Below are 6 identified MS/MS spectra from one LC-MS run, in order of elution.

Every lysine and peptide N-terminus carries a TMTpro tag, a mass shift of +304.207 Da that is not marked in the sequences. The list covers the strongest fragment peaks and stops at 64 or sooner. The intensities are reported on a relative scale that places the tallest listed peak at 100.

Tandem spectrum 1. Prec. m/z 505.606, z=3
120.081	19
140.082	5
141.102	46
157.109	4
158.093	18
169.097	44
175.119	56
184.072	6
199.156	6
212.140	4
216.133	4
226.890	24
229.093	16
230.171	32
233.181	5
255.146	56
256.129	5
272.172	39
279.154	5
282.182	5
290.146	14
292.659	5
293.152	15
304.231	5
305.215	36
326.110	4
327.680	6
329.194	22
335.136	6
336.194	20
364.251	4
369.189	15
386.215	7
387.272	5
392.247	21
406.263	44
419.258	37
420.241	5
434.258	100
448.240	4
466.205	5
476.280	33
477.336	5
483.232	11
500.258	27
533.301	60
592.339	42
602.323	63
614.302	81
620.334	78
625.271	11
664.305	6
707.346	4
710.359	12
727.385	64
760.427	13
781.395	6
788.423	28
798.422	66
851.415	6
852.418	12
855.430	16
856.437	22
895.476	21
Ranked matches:
1. NGGSPALNNNPR	confident
Mods: only the fixed ones
Molecular formula: C56[13C]7H104N20[15N]2O21
Explained intensity: 68%
Bond coverage: 11 of 11
Measured neutral mass: 1513.796 Da
Residues the ladder does not order: none
Interpreted peaks:
| m/z | ion |
|---|---|
| 141.102 | int(PA-CO) |
| 157.109 | y1-H2O |
| 158.093 | y1-NH3 |
| 169.097 | int(PA) |
| 175.119 | y1 |
| 229.093 | int(NN) |
| 255.146 | y2-NH3 |
| 256.129 | int(SPA) |
| 272.172 | y2 |
| 282.182 | int(PAL) |
| 305.215 | intact tag |
| 369.189 | y3-NH3 |
| 386.215 | y3 |
| 419.258 | b1 |
| 448.240 | y8++ |
| 476.280 | b2 |
| 483.232 | y4-NH3 |
| 500.258 | y4 |
| 533.301 | b3 |
| 592.339 | a4 |
| 602.323 | b4-H2O |
| 614.302 | y5 |
| 620.334 | b4 |
| 710.359 | y6-NH3 |
| 727.385 | y6 |
| 760.427 | a6 |
| 781.395 | y7-NH3 |
| 788.423 | b6 |
| 798.422 | y7 |
| 895.476 | y8 |

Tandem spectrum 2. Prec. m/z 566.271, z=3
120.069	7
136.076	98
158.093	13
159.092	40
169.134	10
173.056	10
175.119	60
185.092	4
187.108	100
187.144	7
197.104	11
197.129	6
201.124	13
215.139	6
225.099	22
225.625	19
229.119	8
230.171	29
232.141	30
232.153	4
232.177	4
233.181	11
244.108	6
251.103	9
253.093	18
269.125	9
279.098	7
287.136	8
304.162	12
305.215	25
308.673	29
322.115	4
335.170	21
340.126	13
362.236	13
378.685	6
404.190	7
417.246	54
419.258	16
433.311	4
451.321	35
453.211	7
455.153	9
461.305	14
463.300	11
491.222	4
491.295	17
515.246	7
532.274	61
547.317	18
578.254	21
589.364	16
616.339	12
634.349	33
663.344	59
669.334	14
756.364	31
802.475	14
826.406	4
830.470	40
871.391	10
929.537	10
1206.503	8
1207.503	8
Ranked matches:
1. WGDYDSHDIER	confident
Mods: only the fixed ones
Molecular formula: C68[13C]7H106N18[15N]2O25
Explained intensity: 56%
Bond coverage: 9 of 10
Species: Rattus norvegicus
Measured neutral mass: 1695.791 Da
Residues the ladder does not order: G2-D3
Interpreted peaks:
| m/z | ion |
|---|---|
| 136.076 | imm. Y |
| 158.093 | y1-NH3 |
| 159.092 | imm. W |
| 173.056 | int(GD) |
| 175.119 | y1 |
| 197.104 | int(SH-CO) |
| 201.124 | int(DI-CO) |
| 225.099 | int(SH) |
| 229.119 | int(DI) |
| 251.103 | int(DY-CO) |
| 253.093 | int(HD) |
| 279.098 | int(DY) |
| 287.136 | y2-NH3 |
| 304.162 | y2 |
| 305.215 | intact tag |
| 322.115 | int(DSH-H2O) |
| 335.170 | y5++ |
| 340.126 | int(DSH) |
| 378.685 | y6++ |
| 417.246 | y3 |
| 453.211 | int(SHDI) |
| 455.153 | int(DSHD) |
| 463.300 | a1 |
| 491.295 | b1 |
| 515.246 | y4-NH3 |
| 532.274 | y4 |
| 663.344 | b3 |
| 669.334 | y5 |
| 756.364 | y6 |
| 826.406 | b4 |
| 871.391 | y7 |
| 1206.503 | y10 |
| 1207.503 | y10 isotope |

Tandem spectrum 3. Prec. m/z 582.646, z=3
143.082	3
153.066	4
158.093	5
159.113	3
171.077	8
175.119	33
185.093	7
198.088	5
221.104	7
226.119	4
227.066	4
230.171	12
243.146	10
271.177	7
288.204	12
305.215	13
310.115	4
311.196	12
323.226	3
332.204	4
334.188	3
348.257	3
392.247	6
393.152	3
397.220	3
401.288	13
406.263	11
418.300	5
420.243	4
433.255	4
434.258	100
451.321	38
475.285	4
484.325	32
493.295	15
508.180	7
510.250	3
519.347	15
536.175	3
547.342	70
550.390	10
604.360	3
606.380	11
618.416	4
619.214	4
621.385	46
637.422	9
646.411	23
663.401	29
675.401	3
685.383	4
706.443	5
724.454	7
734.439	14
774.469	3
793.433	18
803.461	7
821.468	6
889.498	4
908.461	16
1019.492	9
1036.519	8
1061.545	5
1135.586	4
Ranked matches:
1. EIVQDGDHM(+15.99)IIR	confident
Mods: oxidation on M9
Molecular formula: C68[13C]7H125N19[15N]2O24S
Explained intensity: 60%
Bond coverage: 9 of 11
Species: Rattus norvegicus
Measured neutral mass: 1744.916 Da
Residues the ladder does not order: G6-D7, H8-M9
Interpreted peaks:
| m/z | ion |
|---|---|
| 158.093 | y1-NH3 |
| 175.119 | y1 |
| 271.177 | y2-NH3 |
| 288.204 | y2 |
| 305.215 | intact tag |
| 310.115 | int(GDH) |
| 401.288 | y3 |
| 406.263 | a1 |
| 434.258 | b1 |
| 484.325 | y4-CH4SO |
| 519.347 | a2 |
| 547.342 | b2 |
| 618.416 | a3 |
| 621.385 | y5-CH4SO |
| 646.411 | b3 |
| 685.383 | y5 |
| 774.469 | b4 |
| 793.433 | y7-CH4SO |
| 889.498 | b5 |
| 908.461 | y8-CH4SO |
| 1036.519 | y9-CH4SO |
| 1061.545 | b7 |
| 1135.586 | y10-CH4SO |

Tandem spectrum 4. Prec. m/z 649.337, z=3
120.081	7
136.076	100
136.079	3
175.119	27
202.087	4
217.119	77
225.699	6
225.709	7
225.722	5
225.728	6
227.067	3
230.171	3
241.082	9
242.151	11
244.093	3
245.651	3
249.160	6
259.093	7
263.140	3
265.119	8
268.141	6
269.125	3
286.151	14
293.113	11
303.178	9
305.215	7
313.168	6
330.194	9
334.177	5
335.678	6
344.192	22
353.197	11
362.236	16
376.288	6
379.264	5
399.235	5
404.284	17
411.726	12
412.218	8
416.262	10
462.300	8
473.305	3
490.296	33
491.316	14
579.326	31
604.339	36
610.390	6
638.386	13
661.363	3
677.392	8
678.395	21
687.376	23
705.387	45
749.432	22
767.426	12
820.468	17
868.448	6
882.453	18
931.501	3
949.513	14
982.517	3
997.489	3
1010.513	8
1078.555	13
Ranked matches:
1. GQNTYEEAAVYIQR	confident
Mods: only the fixed ones
Molecular formula: C79[13C]7H133N21[15N]2O28
Explained intensity: 62%
Bond coverage: 13 of 13
Species: Rattus norvegicus
Measured neutral mass: 1944.989 Da
Residues the ladder does not order: none
Interpreted peaks:
| m/z | ion |
|---|---|
| 136.076 | imm. Y |
| 175.119 | y1 |
| 241.082 | int(EE-H2O) |
| 242.151 | int(IQ) |
| 259.093 | int(EE) |
| 263.140 | int(VY) |
| 265.119 | int(TY) |
| 286.151 | y2-NH3 |
| 293.113 | int(YE) |
| 303.178 | y2 |
| 305.215 | intact tag |
| 334.177 | int(AVY) |
| 362.236 | b1 |
| 399.235 | y3-NH3 |
| 416.262 | y3 |
| 462.300 | a2 |
| 490.296 | b2 |
| 579.326 | y4 |
| 604.339 | b3 |
| 661.363 | y5-NH3 |
| 677.392 | a4 |
| 678.395 | y5 |
| 687.376 | b4-H2O |
| 705.387 | b4 |
| 749.432 | y6 |
| 820.468 | y7 |
| 868.448 | b5 |
| 931.501 | y8-H2O |
| 949.513 | y8 |
| 997.489 | b6 |
| 1078.555 | y9 |

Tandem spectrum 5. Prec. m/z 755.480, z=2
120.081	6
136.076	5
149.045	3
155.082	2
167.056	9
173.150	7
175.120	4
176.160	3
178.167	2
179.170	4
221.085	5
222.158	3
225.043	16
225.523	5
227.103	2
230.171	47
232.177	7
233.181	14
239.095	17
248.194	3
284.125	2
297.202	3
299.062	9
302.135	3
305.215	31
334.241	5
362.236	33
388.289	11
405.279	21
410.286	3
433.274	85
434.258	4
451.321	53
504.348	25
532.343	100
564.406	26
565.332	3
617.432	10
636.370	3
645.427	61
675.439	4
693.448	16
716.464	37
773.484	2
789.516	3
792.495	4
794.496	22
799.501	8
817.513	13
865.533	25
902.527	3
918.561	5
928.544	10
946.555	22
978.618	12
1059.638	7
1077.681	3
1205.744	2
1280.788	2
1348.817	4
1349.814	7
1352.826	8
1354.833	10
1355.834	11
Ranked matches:
1. GAVIATELK	confident
Mods: only the fixed ones
Molecular formula: C56[13C]14H122N12[15N]4O19
Explained intensity: 72%
Bond coverage: 8 of 8
Measured neutral mass: 1508.945 Da
Residues the ladder does not order: none
Interpreted peaks:
| m/z | ion |
|---|---|
| 284.125 | int(ATE-H2O) |
| 302.135 | int(ATE) |
| 305.215 | intact tag |
| 334.241 | a1 |
| 362.236 | b1 |
| 405.279 | a2 |
| 433.274 | b2 |
| 451.321 | y1 |
| 504.348 | a3 |
| 532.343 | b3 |
| 564.406 | y2 |
| 617.432 | a4 |
| 645.427 | b4 |
| 675.439 | y3-H2O |
| 693.448 | y3 |
| 716.464 | b5 |
| 789.516 | a6 |
| 794.496 | y4 |
| 799.501 | b6-H2O |
| 817.513 | b6 |
| 865.533 | y5 |
| 918.561 | a7 |
| 928.544 | b7-H2O |
| 946.555 | b7 |
| 978.618 | y6 |
| 1059.638 | b8 |
| 1077.681 | y7 |

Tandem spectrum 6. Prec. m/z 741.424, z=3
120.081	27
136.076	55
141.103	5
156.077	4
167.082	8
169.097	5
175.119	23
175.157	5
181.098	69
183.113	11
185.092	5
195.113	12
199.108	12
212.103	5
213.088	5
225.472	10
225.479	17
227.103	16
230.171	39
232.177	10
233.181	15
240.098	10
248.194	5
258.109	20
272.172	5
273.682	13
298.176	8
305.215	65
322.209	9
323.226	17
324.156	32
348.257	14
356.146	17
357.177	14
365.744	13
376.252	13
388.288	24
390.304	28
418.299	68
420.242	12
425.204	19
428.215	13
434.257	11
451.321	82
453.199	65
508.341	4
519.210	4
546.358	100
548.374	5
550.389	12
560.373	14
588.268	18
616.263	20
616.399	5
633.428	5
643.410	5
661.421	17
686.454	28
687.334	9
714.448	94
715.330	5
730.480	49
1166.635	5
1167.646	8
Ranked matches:
1. IQPAPPEEYVPM(+15.99)VK	fairly confident
Mods: oxidation on M12
Molecular formula: C90[13C]14H166N18[15N]4O28S
Explained intensity: 56%
Bond coverage: 7 of 13
Species: Rattus norvegicus
Measured neutral mass: 2221.250 Da
Residues the ladder does not order: P5-E8, Y9-M12
Interpreted peaks:
| m/z | ion |
|---|---|
| 136.076 | imm. Y |
| 305.215 | intact tag |
| 324.156 | int(PPE) |
| 356.146 | int(PEE) |
| 390.304 | a1 |
| 418.299 | b1 |
| 451.321 | y1 |
| 453.199 | int(PPEE) |
| 519.210 | int(PEEY) |
| 546.358 | b2 |
| 550.389 | y2 |
| 616.263 | int(PPEEY) |
| 633.428 | y3-CH4SO |
| 643.410 | b3 |
| 686.454 | a4 |
| 714.448 | b4 |
| 715.330 | int(PPEEYV) |
| 730.480 | y4-CH4SO |
| 1166.635 | b8 |
| 1167.646 | y7-H2O |

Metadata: The sample is from Rattus norvegicus. Experimental condition: material: whole brain. For digestion, trypsin was used. The instrument in this experiment was Orbitrap Fusion; ions were fragmented by HCD.